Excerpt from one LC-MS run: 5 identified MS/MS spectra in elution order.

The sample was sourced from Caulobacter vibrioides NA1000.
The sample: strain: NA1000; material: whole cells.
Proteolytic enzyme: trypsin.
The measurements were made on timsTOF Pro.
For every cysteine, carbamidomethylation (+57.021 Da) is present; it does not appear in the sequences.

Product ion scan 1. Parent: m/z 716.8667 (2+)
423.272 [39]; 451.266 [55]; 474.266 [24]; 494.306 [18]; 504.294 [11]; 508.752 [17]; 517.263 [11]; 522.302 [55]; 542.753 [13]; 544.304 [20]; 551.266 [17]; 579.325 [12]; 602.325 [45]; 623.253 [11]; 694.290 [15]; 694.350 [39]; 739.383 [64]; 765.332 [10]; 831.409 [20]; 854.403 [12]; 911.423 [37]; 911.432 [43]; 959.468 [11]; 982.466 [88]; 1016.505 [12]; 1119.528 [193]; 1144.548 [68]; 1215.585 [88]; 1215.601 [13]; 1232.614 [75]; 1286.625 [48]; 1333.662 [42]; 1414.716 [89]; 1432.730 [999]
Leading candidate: VTIHAGDHGAGQAAK - 0.99
Precursor mass error: -2.1 ppm | From protein: 3-hydroxyisobutyrate dehydrogenase (CCNA_01416, A0A0H3C9B4) | Taxon: Caulobacter vibrioides | Neutral mass: 1431.719 Da
Fragment annotation: a4 at 423.27 | b4 at 451.27 | y5 at 474.27 | a5 at 494.31 | b5-18 at 504.29 | b11^2 at 508.75 | b5 at 522.30 | y12-18^2 at 551.27 | b6 at 579.33 | y7 at 602.33 | b7 at 694.35 | y8 at 739.38 | b8 at 831.41 | y9 at 854.40 | y10 at 911.43 | b10 at 959.47 | y11 at 982.47 | y12 at 1119.53 | b12 at 1144.55 | b13 at 1215.59 | y13 at 1232.61 | b14 at 1286.63 | y14 at 1333.66 | precursor at 1432.73

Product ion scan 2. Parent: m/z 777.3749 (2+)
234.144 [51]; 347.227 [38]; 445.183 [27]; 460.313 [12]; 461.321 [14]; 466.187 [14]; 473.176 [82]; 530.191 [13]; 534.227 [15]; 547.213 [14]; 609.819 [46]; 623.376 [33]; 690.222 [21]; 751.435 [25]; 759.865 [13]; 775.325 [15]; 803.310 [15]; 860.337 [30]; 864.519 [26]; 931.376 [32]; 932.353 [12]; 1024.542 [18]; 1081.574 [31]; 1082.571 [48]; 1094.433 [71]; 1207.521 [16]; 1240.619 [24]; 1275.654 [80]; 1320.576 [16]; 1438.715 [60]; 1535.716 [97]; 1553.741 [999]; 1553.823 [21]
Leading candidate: DYGHGCLGAYIISK - 0.99
Precursor mass error: +0.5 ppm | From protein: Phosphoenolpyruvate carboxylase (ppc, Q9A871) | Taxon: Caulobacter vibrioides | Neutral mass: 1552.735 Da
Fragment annotation: y2 at 234.14 | y3 at 347.23 | a4 at 445.18 | y4 at 460.31 | b9^2 at 466.19 | b4 at 473.18 | b5 at 530.19 | y11^2 at 609.82 | y5 at 623.38 | b6 at 690.22 | y7 at 751.44 | b7 at 803.31 | b8 at 860.34 | y8 at 864.52 | b9 at 931.38 | y9 at 1024.54 | y10 at 1081.57 | b10 at 1094.43 | b11 at 1207.52 | y12 at 1275.65 | y13 at 1438.72 | precursor at 1553.74

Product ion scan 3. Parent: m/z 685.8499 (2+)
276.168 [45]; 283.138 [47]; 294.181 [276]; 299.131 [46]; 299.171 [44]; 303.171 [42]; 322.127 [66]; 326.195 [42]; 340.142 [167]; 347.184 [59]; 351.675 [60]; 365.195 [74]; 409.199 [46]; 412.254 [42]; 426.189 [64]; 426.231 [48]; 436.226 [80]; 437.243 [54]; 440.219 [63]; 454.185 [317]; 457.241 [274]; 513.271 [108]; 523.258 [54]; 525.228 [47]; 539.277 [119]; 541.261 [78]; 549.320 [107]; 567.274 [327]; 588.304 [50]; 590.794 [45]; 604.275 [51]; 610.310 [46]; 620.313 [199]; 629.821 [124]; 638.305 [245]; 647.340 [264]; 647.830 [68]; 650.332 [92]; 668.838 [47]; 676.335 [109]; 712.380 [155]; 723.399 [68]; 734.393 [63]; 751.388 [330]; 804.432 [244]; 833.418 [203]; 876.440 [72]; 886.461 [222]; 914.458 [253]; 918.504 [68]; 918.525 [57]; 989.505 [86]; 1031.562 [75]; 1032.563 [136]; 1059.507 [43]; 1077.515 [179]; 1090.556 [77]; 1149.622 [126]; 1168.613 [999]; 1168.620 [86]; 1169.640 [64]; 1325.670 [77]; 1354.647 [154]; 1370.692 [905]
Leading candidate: AMHNLALYYFK - 0.99
Precursor mass error: -0.0 ppm | From protein: Localization factor PodJL (podJ, B8GXA0) | Taxon: Caulobacter vibrioides | Neutral mass: 1369.685 Da
Fragment annotation: y2-18 at 276.17 | y2 at 294.18 | internal-NLA at 299.17 | b3-18 at 322.13 | b3 at 340.14 | internal-HNL at 365.20 | internal-NLAL at 412.25 | a4 at 426.19 | y3-17 at 440.22 | b4 at 454.19 | y3 at 457.24 | a5 at 539.28 | b5 at 567.27 | b10-17^2 at 604.28 | a6 at 610.31 | y4 at 620.31 | b6 at 638.31 | y10^2 at 650.33 | a7 at 723.40 | b7 at 751.39 | y6 at 804.43 | a8 at 886.46 | b8 at 914.46 | y8 at 1031.56 | b9-18 at 1059.51 | b9 at 1077.52 | y9 at 1168.61 | precursor at 1370.69

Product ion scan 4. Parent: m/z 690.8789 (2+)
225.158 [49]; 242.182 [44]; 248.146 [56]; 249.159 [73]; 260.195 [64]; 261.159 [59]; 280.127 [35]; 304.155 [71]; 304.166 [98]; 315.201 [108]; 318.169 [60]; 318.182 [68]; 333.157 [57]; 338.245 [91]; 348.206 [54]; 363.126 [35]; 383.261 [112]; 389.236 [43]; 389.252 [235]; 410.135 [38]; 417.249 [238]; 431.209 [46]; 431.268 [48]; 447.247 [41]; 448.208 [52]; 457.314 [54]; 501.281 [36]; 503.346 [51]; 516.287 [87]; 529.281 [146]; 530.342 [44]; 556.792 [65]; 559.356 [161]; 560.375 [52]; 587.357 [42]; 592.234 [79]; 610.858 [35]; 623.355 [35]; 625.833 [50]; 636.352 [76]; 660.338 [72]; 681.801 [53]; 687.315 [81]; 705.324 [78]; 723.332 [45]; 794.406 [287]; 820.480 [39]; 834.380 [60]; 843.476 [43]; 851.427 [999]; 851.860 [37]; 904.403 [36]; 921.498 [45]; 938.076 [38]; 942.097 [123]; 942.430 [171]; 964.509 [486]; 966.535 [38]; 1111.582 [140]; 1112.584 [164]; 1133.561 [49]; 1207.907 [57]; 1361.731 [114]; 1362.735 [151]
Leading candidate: LGVFLGGGYQELK - 0.99
Precursor mass error: -1.2 ppm | From protein: TonB-dependent receptor (CCNA_00573, A0A0H3C423) | Taxon: Caulobacter vibrioides | Neutral mass: 1379.743 Da
Fragment annotation: a3 at 242.18 | y2 at 260.20 | internal-GVF at 304.17 | internal-FLG at 318.18 | y3 at 389.24 | a4 at 389.25 | b4 at 417.25 | b5 at 530.34 | b6 at 587.36 | y12-17^2 at 625.83 | y7 at 794.41 | y8 at 851.43 | y9 at 964.51 | y10 at 1111.58 | y10 M+1 at 1112.58

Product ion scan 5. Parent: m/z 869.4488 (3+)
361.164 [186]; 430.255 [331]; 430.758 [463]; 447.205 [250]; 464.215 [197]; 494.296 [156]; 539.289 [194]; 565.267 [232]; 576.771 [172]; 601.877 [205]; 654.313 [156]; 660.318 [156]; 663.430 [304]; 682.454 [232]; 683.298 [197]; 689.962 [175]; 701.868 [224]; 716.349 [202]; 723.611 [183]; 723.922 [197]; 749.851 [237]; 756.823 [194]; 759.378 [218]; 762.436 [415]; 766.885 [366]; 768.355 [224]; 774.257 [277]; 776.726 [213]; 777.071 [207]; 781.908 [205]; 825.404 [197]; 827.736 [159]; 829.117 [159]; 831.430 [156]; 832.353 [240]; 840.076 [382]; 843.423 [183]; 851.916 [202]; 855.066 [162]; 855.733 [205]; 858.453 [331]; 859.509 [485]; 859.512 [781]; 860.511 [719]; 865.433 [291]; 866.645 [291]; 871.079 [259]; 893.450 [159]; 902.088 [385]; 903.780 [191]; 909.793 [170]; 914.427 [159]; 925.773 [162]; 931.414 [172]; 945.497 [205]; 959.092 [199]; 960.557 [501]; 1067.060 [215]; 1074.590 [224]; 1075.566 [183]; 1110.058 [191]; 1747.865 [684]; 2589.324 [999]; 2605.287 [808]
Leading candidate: FLSQPFHVAEQFTNTPGAFVQLK - 0.90
Precursor mass error: -3.2 ppm | From protein: ATP synthase subunit beta (atpD, Q9A2V9) | Taxon: Caulobacter vibrioides | Neutral mass: 2605.325 Da
Fragment annotation: y8^2 at 430.26 | internal-FTNT at 464.22 | b12^2 at 716.35 | y7 at 762.44 | b13^2 at 766.89 | y14-17^2 at 781.91 | y8 at 859.51 | b15-18^2 at 865.43 | b16-17^2 at 914.43 | y9 at 960.56 | y10 at 1074.59 | b20^2 at 1110.06 | b15 at 1747.87